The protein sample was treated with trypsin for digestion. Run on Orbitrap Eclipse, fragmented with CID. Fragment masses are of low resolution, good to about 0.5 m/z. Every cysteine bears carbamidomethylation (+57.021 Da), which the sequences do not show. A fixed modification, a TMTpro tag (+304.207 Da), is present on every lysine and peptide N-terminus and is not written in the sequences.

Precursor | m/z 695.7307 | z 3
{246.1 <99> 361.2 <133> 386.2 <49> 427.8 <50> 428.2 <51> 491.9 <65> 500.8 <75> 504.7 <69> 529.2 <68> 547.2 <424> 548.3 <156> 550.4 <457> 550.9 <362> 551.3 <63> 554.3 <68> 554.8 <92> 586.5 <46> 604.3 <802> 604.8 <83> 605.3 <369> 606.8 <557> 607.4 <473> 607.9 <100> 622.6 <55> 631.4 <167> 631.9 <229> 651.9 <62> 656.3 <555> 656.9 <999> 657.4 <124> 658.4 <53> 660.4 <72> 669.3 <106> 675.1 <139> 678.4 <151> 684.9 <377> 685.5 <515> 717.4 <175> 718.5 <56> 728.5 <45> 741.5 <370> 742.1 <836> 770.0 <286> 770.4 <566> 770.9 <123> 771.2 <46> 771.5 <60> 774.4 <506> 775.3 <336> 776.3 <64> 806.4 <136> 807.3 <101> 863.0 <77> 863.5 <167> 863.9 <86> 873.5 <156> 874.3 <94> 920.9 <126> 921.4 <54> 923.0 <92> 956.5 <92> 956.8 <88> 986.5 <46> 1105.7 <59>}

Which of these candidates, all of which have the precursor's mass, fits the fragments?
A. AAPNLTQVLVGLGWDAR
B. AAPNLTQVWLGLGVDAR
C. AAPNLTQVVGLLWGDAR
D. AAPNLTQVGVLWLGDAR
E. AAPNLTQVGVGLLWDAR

Pick A, AAPNLTQVLVGLGWDAR. Count the b and y ions that match: 12 for A, 7 for B, 9 for C, 8 for D and 9 for E.

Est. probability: 99%
Interpreted peaks: 246.1 [y2]; 361.2 [y3]; 428.2 [y8-H2O++]; 529.2 [y4-H2O]; 547.2 [y4]; 548.3 [y4 isotope]; 550.4 [b8++]; 604.3 [y5]; 606.8 [b9++]; 607.4 [y11++]; 656.9 [b10++]; 684.9 [b11++]; 717.4 [y6]; 718.5 [y6 isotope]; 741.5 [b12++]; 770.4 [b13++]; 774.4 [y7]; 863.5 [b14++]; 873.5 [y8]; 874.3 [y8 isotope]; 920.9 [b15++]; 956.5 [b16++]; 986.5 [y9]